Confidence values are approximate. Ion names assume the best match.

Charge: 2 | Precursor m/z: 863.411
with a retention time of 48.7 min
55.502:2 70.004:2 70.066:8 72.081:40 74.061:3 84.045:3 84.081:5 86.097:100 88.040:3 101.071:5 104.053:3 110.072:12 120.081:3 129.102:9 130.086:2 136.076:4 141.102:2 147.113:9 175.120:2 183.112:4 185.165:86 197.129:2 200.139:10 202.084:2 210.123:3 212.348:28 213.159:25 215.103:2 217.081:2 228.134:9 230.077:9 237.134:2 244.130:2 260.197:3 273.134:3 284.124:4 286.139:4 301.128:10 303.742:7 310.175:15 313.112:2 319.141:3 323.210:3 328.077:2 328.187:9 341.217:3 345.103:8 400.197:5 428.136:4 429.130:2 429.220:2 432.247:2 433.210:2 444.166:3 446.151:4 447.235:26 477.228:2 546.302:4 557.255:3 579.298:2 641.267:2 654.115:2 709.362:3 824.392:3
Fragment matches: {"86.097": "immonium L/I", "185.165": "a2", "72.081": "immonium V", "447.235": "y3", "213.159": "b2", "310.175": "y2", "110.072": "immonium H", "301.128": "int HY", "129.102": "y1-H2O", "328.187": "b3", "230.077": "int DN", "147.113": "y1", "345.103": "int DND", "84.081": "immonium K-NH3", "400.197": "int YVH", "446.151": "int DNDT", "136.076": "immonium Y", "546.302": "y4", "273.134": "int HY-CO", "74.061": "immonium T", "824.392": "y6", "104.053": "immonium M", "557.255": "b5", "88.040": "immonium D", "709.362": "y5", "237.134": "int VH", "130.086": "y1-NH3", "429.220": "y3-H2O", "215.103": "int VD", "217.081": "int DT", "202.084": "int DN-CO"}
Call: LVDNDTMLDYVHYK
Estimated probability: 99%
Modifications: none
Chemical formula: C77H116N18O25S
Bonds covered: 9 of 13
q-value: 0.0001
Neutral mass: 1724.807 Da
Stretches of unproven order: L1-V2, N4-D5, T6-L8

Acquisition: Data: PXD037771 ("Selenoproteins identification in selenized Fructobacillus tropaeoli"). Biological source: Fructobacillus tropaeoli. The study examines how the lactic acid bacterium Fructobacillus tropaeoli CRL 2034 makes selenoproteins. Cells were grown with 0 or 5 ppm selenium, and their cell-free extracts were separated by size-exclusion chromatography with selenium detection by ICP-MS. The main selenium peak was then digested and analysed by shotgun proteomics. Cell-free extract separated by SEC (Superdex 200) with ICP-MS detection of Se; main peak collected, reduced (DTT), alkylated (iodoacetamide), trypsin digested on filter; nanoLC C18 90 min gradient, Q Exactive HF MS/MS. Sample conditions: strain: CRL 2034; material: cell-free extract; medium: MRSf; time: 24 h growth; extract: size-exclusion chromatography selenium peak fraction, trypsin digest. Proteins were cut into peptides with trypsin. Instrument: Q Exactive HF, HCD.